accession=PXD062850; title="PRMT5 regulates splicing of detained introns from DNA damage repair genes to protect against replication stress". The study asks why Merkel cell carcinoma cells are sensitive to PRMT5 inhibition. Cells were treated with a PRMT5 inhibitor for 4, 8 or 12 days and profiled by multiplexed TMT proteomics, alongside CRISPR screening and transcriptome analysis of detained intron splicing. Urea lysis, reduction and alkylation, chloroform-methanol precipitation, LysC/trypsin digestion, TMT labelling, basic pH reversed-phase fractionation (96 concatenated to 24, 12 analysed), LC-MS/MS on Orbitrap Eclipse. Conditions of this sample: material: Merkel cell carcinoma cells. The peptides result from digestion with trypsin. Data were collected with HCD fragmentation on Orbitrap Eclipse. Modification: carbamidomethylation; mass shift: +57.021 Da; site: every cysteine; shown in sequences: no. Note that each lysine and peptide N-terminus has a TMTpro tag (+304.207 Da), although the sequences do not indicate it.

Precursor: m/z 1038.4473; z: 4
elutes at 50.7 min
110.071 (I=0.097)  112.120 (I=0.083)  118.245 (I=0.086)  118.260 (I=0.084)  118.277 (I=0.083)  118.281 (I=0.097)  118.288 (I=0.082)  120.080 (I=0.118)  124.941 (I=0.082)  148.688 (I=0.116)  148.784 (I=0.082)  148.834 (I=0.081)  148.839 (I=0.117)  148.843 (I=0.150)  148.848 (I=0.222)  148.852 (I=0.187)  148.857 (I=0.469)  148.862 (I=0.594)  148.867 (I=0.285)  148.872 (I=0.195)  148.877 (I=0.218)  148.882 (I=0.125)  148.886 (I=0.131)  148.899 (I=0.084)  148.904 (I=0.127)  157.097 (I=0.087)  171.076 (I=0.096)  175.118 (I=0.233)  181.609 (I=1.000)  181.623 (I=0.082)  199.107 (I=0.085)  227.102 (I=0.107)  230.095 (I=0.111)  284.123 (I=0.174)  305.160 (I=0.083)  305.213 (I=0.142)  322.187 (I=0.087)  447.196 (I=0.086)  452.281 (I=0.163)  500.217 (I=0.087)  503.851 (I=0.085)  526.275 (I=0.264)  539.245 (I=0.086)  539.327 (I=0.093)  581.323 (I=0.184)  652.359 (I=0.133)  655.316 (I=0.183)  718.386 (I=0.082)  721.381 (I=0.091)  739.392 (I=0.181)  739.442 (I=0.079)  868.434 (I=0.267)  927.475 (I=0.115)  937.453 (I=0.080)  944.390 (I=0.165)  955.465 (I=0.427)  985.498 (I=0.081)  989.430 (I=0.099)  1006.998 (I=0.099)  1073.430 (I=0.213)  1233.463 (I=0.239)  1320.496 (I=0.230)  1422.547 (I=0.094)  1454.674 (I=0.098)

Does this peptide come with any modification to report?
No modifications to list.

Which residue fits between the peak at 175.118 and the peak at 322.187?
That is a gap of 147.069, so it matches phenylalanine (F) (residue mass 147.068).

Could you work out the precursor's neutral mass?
Taking the proton mass 1.00728 off the m/z and then multiplying by 4 gives 4149.760 Da.

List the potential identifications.
1. FEASESPCLECPEHTLPSPEGATSCECEEGFFR (99%)

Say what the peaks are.
immonium H (110.071); immonium F (120.080); y1 (175.118); int. PEG (284.123); y2-NH3 (305.160); tag ion (305.213); y2 (322.187); b1 (452.281); int. PCLE (500.217); y4 (526.275); int. PSPEGA (539.245); b2 (581.323); b3 (652.359); y5 (655.316); b4-H2O (721.381); b4 (739.392); b5 (868.434); a6 (927.475); b6-H2O (937.453); y7 (944.390); b6 (955.465); b14++ (989.430); y8 (1073.430); y9 (1233.463); y10 (1320.496); b10 (1454.674)

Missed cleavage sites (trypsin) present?
None were missed.